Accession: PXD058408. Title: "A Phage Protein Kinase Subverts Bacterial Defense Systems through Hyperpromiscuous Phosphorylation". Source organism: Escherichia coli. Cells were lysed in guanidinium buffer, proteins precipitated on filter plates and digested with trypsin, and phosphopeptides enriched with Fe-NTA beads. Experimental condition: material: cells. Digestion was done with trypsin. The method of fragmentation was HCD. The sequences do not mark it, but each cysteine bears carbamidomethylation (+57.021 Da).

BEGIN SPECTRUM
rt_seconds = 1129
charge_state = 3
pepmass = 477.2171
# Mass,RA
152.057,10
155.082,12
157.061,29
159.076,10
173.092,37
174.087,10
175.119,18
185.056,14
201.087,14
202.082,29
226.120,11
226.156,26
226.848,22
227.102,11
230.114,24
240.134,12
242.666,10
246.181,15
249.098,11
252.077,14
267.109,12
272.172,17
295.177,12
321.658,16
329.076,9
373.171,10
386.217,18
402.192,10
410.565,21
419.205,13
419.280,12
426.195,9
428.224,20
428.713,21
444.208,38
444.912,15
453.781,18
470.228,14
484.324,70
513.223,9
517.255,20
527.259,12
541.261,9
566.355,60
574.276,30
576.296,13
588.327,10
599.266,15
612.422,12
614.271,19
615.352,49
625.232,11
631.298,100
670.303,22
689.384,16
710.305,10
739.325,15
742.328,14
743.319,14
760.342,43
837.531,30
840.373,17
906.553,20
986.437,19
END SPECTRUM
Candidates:
1) AEKDPEEGGMRPN (near certain)
Elemental formula: C57H92N18O23S | Calculated mass: 1428.6303 Da | Explained intensity: 36% | Bond coverage: 9 of 12 | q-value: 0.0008 | From protein: DNA topoisomerase 1 (topA, P06612) | Observed mass: 1428.629 Da | Cleavage: one end was not made by the enzyme
Matched peaks: a2 = 173.092, b2 = 201.087, y2 = 230.114, internal EKD = 373.171, y3 = 386.217, internal GGMR = 402.192, b4-H2O = 426.195, b4 = 444.208, internal EKDP = 470.228, y4 = 517.255, b5 = 541.261, y5 = 574.276, y6-NH3 = 614.271, y6 = 631.298, b6 = 670.303, y7-H2O = 742.328, y7-NH3 = 743.319, y7 = 760.342, y9 = 986.437